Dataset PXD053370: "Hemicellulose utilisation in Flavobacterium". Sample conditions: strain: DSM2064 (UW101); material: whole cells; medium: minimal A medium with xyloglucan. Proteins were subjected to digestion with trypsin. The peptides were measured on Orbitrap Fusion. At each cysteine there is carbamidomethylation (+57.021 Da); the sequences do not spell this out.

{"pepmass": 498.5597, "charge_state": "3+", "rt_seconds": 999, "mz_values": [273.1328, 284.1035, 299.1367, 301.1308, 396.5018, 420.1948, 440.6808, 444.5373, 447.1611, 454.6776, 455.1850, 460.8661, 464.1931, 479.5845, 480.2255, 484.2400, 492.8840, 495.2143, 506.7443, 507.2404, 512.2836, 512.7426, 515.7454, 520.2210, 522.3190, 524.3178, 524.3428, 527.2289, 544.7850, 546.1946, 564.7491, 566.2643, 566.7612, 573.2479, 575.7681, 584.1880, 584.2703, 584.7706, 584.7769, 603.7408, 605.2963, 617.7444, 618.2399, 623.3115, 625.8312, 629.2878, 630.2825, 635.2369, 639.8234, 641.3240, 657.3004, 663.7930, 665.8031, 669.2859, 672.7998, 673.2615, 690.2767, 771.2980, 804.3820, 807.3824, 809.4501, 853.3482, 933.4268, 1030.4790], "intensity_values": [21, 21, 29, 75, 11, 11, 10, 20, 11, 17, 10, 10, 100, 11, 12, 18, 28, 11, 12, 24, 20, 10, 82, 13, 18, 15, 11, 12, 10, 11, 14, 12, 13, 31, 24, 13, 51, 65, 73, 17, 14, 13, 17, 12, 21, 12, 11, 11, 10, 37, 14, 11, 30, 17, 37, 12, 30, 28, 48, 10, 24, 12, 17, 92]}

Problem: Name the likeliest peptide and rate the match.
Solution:
* YYHPEYEDHLK - 99%

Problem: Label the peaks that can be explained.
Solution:
b3 464.1931
y8 1030.4790
y8(2+) 515.7454
internal YH 301.1308
y9(2+) 13C 584.7769
y9(2+) 13C 584.7706
y9(2+) 584.2703
y6 804.3820
y5 641.3240
y10(2+) 665.8031
b5 690.2767
a2 299.1367
p-17(3+) 492.8840
y9-17(2+) 575.7681
y8-17(2+) 507.2404
internal YH-28 273.1328
y4 512.2836
y7 933.4268
y10-17(2+) 657.3004
b9(2+) 617.7444
y5-18 623.3115
y8-18(2+) 506.7443
b6 853.3482
internal EDHL 495.2143

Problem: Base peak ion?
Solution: The signal at m/z 464.1931 is annotated b3: the first 3 residues (YYH), charge 1+.

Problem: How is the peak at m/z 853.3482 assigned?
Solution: For m/z 853.3482, the assignment is b6: the first 6 residues (YYHPEY), charge 1+.